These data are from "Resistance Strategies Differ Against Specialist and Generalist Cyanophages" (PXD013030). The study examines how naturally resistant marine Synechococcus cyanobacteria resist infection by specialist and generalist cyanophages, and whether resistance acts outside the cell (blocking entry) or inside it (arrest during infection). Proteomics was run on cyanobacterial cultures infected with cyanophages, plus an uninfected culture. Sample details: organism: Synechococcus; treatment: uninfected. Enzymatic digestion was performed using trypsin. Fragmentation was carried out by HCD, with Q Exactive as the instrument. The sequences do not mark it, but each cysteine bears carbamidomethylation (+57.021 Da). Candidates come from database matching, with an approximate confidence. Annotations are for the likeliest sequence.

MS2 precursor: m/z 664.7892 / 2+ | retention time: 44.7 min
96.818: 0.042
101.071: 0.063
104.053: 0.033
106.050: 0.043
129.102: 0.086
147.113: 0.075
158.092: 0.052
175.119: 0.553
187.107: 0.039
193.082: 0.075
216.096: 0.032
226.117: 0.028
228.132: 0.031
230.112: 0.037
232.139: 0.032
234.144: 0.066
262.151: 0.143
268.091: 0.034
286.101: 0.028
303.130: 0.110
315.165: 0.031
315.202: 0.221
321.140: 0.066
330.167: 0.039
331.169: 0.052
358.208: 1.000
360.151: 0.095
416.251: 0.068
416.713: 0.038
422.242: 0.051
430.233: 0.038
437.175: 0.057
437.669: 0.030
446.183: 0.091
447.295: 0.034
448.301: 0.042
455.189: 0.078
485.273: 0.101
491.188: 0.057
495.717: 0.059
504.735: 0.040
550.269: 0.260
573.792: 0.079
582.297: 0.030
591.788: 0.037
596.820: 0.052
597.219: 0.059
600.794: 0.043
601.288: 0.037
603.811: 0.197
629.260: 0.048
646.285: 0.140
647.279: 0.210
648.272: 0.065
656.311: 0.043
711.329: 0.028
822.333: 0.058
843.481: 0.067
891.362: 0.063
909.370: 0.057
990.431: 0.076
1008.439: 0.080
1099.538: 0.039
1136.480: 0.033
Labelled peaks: [(106.050, "y1"), (193.082, "y2"), (321.140, "y3"), (822.333, "b7"), (909.370, "b8"), (455.189, "b8++"), (1008.439, "b9"), (303.130, "y3-H2O"), (891.362, "b8-H2O"), (446.183, "b8-H2O++"), (990.431, "b9-H2O"), (495.717, "b9-H2O++"), (230.112, "a2"), (101.071, "Imm-Q")]
Matches:
1. EQHDSPQSVQSS (prob. 0.99)
Modifications: none; Precursor error: -0.1 ppm; Intensity explained: 17%; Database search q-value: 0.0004; Neutral mass: 1327.564 Da; Residues whose order the peaks leave open: E1-Q7